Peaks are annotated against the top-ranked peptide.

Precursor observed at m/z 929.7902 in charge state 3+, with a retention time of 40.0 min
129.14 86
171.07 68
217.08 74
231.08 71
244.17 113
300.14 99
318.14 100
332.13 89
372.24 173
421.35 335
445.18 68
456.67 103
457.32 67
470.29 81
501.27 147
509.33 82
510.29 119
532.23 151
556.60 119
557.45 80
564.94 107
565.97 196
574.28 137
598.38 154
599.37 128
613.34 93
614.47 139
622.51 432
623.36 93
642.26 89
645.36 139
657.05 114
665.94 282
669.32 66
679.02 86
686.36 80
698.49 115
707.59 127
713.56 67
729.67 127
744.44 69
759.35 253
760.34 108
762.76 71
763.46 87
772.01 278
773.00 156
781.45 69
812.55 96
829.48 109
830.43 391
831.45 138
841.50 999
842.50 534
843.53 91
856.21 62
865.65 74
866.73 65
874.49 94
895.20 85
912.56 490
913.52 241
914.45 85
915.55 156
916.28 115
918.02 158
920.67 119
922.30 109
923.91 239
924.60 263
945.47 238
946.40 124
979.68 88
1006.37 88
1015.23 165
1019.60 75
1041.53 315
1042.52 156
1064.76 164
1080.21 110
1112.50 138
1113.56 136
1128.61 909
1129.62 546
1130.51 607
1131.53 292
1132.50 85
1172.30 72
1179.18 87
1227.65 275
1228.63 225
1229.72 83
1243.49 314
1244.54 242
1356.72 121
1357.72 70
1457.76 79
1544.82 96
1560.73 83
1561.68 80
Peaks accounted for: y8 = 841.50, y11 = 1128.61, b11 = 1130.51, y11 isotope = 1129.62, y8 isotope = 842.50, y9 = 912.56, b12 2+ = 622.51, b8 or b16 2+ = 830.43, y8 2+ = 421.35, y10 = 1041.53, b12 = 1243.49, b11 isotope = 1131.53, b13 2+ = 665.94, b15-H2O 2+ = 772.01, y12 = 1227.65, b7 = 759.35, b12 isotope = 1244.54, y9 isotope = 913.52, p-H2O 3+ = 923.91, b9 = 945.47, y12 isotope = 1228.63, b11 2+ = 565.97, y3 = 372.24, y20 2+ = 1015.23, y21 2+ = 1064.76, y10 isotope = 1042.52, b5 = 532.23, y12 2+ = 614.47, y6 = 645.36, b11-H2O = 1112.50, y5 = 574.28, y14 2+ = 729.67, b9 isotope = 946.40, y13 = 1356.72, b13-H2O 2+ = 657.05, y2 = 244.17, y18 2+ = 922.30, y16 2+ = 829.48, b7 isotope = 760.34, y11 2+ = 564.94, y15 = 1544.82, b6-H2O = 642.26, y19 2+ = 979.68, y1-H2O = 129.14, y13 2+ = 679.02, b15 = 1560.73, y4-NH3 = 470.29, b15 isotope = 1561.68, y14 = 1457.76, y23 2+ = 1172.30, y13 isotope = 1357.72, y7 = 744.44, b4 = 445.18
Leading candidate: (carb)-ATDNSKVADGQISTEVSEAPVASDKPK
Conf.: favoured
Precursor neutral mass: 2786.349 Da

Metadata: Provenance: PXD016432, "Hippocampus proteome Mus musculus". Species sampled: Mus musculus. Proteolytic enzyme: trypsin. Note that the data were acquired on Orbitrap Fusion ETD with HCD fragmentation. MS2 resolution: low (0.5 m/z tolerance).